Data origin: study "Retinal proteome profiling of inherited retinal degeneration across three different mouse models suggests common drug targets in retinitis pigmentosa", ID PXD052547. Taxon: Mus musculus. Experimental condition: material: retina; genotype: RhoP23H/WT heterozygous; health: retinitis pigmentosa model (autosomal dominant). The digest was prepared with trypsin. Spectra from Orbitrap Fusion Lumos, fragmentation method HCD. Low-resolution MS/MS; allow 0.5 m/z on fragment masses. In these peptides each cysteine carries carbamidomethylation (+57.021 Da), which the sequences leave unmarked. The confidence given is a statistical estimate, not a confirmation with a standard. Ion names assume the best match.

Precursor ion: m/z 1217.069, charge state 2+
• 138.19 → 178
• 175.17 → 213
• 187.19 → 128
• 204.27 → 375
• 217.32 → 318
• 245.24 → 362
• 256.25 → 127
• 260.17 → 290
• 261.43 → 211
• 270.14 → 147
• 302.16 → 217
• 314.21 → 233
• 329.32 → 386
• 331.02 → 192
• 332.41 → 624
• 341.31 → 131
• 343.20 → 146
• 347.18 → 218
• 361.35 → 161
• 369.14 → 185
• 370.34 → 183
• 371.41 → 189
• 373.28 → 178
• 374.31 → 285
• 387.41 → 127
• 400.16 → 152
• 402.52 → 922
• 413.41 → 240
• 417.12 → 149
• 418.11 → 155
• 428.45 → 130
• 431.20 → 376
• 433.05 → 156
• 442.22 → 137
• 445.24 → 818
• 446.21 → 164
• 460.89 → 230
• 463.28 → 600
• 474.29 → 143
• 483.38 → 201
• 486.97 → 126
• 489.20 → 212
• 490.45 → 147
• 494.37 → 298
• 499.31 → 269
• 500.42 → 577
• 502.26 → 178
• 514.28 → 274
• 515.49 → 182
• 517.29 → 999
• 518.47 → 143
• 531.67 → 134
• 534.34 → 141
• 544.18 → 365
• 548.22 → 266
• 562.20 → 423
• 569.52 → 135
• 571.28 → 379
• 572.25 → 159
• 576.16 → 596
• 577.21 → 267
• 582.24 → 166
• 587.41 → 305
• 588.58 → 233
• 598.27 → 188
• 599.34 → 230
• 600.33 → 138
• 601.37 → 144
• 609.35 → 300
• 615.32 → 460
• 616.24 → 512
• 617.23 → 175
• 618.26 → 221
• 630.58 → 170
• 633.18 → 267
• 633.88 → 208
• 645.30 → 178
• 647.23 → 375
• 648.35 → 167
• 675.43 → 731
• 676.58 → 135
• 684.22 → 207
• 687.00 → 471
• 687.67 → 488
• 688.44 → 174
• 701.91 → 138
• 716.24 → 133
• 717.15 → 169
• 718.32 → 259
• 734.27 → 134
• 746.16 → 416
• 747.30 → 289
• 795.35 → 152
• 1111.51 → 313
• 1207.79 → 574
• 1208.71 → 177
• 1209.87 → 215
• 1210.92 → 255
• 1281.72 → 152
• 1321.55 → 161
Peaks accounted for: 260.17 y2; 494.37 y4; 609.35 y5; 795.35 y6; 1111.51 y10; 1281.72 y12; 187.19 b2; 347.18 b3; 517.29 b5; 616.24 b6; 717.15 b7; 1321.55 b13; 442.22 b4-H2O; 499.31 b5-H2O; 598.27 b6-H2O; 489.20 a5; 1207.79 prec-H2O^2; 518.47 b5 iso1; 617.23 b6 iso1
Proposed peptide: VSCLGVTDDGM(ox)AVATGSWDSFLK via the M+1 peak [0.90]
PTMs: oxidation on M11
Chemical formula: C104H162N26O37S2
Bonds covered: 11 of 22
Order not shown by the fragments: V1-S2, L4-G5, D8-M11, A12-V13, A14-S17, S20-F21, L22-K23